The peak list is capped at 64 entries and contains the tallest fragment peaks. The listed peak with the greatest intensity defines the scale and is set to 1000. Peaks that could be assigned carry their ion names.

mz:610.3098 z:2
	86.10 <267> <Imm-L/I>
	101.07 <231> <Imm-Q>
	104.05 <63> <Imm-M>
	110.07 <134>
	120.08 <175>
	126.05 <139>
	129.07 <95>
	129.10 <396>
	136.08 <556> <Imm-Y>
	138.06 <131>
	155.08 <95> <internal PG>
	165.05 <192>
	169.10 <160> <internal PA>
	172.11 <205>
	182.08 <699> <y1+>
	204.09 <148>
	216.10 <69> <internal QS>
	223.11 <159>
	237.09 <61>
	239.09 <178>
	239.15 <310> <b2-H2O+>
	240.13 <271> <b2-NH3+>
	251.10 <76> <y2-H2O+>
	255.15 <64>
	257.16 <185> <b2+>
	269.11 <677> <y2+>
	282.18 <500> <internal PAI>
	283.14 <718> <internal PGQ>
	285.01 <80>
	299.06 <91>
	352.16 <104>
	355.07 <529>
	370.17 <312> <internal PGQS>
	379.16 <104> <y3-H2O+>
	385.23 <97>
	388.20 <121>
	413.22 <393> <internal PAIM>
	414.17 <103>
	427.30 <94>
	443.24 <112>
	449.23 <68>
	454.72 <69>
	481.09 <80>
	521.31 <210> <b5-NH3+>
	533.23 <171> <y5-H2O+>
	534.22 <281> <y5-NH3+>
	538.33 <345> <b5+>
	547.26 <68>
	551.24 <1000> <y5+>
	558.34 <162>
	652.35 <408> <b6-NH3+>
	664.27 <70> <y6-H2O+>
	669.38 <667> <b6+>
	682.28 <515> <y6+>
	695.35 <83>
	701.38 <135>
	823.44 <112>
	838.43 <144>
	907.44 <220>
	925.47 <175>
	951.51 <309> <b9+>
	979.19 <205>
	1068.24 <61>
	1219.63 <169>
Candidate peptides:
#1 KQPAIMPGQSY (confident, 99%)
PTMs: none; Formula: C54H86N14O16S; Monoisotopic mass: 1218.6067 Da; Precursor error: -1.3 ppm; Explained intensity: 65%; Bond coverage: 5 of 10; Organism: Homo sapiens

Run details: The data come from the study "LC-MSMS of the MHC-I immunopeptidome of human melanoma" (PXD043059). organism=Homo sapiens. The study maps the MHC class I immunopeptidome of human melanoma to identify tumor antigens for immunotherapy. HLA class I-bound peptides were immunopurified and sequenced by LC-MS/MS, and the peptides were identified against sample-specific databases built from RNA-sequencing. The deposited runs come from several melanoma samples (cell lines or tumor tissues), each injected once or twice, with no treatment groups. Recorded for this sample: extract: MHC class I immunoprecipitated peptides. Undigested sample; no protease applied. Mass spectrometer: orbitrap.